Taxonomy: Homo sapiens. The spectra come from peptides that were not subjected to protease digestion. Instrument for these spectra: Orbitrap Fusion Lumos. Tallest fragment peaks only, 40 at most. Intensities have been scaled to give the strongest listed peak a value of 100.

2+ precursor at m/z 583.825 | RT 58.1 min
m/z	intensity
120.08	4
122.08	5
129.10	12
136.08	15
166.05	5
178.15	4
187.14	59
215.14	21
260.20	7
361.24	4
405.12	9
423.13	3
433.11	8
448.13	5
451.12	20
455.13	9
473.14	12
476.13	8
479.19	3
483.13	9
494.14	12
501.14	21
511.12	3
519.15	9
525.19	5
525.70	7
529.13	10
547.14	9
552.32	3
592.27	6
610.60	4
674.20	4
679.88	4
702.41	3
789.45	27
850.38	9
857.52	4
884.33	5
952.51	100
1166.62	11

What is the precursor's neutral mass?
Neutral mass: 1165.635 Da; formula: (m/z − 1.00728) × 2.

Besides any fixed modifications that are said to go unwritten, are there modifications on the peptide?
Modifications to report: none.

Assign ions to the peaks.
136.08 [imm(Y)], 187.14 [a2], 215.14 [b2], 260.20 [y2], 361.24 [y3], 479.19 [int(YSNN)], 702.41 [y6], 789.45 [y7], 952.51 [y8]

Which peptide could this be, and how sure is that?
TLYSNNITKL, 99%

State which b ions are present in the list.
b2.